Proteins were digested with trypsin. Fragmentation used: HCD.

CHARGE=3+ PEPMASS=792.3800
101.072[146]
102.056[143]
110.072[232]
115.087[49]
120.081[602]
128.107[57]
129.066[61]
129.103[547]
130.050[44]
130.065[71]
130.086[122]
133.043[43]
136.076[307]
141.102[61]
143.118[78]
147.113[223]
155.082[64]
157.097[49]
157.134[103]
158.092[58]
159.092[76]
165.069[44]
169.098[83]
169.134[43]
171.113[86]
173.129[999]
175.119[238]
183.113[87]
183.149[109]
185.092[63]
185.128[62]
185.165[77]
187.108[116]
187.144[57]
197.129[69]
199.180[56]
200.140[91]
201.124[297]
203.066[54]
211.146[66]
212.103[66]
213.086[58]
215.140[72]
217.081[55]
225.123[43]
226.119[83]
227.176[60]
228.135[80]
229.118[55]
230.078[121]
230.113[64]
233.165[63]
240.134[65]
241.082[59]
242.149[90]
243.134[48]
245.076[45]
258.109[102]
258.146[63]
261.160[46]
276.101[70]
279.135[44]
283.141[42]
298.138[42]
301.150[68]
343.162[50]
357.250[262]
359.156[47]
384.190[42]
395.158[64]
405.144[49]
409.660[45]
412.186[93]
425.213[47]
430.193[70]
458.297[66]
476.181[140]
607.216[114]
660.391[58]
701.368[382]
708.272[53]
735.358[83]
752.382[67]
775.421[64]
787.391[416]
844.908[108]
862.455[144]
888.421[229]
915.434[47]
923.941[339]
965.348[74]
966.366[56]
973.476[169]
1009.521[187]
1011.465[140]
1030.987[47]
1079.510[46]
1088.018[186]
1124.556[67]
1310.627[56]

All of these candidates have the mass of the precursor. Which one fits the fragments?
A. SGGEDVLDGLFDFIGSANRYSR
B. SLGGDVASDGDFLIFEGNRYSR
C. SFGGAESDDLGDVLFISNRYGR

Choice B, SLGGDVASDGDFLIFEGNRYSR. b and y ions matched: 2 for A, 14 for B and 2 for C.

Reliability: 99%
Explained peaks: 175.119 [y1], 425.213 [y3], 752.382 [y6], 701.368 [y11++], 787.391 [y13++], 844.908 [y14++], 888.421 [y15++], 923.941 [y16++], 973.476 [y17++], 1030.987 [y18++], 1088.018 [y20++], 201.124 [b2], 258.146 [b3], 430.193 [b5], 158.092 [y1-NH3], 735.358 [y6-NH3], 1011.465 [y8-NH3], 1124.556 [y9-NH3], 915.434 [y16-NH3++], 183.113 [b2-H2O], 240.134 [b3-H2O], 412.186 [b5-H2O], 173.129 [a2], 143.118 [int(LG-CO)], 171.113 [int(LG)], 199.180 [int(LI-CO)], 203.066 [int(SD)], 227.176 [int(LI)], 228.135 [int(LGG)], 230.078 [int(GGD)], 233.165 [int(FL-CO)], 261.160 [int(FL)], 343.162 [int(LGGD)], 102.056 [immonium E], 120.081 [immonium F], 136.076 [immonium Y]